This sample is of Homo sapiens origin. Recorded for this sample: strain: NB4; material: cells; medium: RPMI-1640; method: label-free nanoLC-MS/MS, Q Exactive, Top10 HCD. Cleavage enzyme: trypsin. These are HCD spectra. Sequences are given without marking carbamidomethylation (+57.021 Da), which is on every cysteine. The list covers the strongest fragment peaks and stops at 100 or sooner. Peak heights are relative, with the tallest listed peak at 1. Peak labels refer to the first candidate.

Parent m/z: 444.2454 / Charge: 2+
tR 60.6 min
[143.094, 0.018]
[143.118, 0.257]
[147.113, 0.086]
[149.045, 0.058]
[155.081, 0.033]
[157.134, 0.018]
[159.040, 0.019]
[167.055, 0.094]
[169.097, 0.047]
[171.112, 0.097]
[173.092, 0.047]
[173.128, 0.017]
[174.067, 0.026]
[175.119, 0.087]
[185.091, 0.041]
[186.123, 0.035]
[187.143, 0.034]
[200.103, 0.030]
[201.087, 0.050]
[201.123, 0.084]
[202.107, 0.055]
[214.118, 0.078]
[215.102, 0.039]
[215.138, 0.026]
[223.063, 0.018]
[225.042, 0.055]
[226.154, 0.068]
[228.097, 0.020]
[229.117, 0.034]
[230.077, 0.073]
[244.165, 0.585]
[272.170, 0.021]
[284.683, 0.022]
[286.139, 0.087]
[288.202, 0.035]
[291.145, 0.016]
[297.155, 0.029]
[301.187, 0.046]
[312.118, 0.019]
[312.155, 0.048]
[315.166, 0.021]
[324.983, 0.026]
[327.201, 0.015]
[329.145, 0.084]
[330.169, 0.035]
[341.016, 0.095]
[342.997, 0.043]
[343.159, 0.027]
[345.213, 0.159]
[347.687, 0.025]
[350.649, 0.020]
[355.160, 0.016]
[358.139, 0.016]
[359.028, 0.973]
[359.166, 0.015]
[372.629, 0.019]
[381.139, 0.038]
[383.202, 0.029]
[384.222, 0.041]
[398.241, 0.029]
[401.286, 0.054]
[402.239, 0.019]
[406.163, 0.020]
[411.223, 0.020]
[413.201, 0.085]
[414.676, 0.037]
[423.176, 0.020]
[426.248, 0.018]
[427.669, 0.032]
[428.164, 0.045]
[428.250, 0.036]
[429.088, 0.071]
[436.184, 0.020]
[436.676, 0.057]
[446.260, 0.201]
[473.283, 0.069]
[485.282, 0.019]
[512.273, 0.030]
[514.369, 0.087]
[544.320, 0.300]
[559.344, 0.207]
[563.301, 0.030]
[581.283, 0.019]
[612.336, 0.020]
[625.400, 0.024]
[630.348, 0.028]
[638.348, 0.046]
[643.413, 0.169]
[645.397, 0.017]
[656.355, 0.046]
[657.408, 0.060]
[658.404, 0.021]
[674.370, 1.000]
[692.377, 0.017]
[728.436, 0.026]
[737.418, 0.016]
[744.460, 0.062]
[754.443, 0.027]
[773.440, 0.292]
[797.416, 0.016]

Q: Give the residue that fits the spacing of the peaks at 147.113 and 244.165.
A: That is a gap of 97.052, so it matches proline (P) (residue mass 97.053).

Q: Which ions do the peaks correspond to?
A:
147.113 → y1 +K
244.165 → y2 +P
345.213 → y3 +T
446.260 → y4 +T
559.344 → y5 +I
674.370 → y6 +D
773.440 → y7 +V
214.118 → b2 +(carb)-AV
329.145 → b3 +D
226.154 → y2-H2O
327.201 → y3-H2O
428.250 → y4-H2O
656.355 → y6-H2O
186.123 → a2

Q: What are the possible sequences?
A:
1. (carb)-AVDITTPK: firm

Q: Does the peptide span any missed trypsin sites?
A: Missed cleavages: none.

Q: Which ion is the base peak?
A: m/z: 674.370 | Ion: y6 | Description: the last 6 residues (DITTPK), charge 1+

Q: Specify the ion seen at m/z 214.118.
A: m/z 214.118 is due to b2, that is, the first 2 residues (AV), charge 1+.

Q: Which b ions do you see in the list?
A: b2 and b3.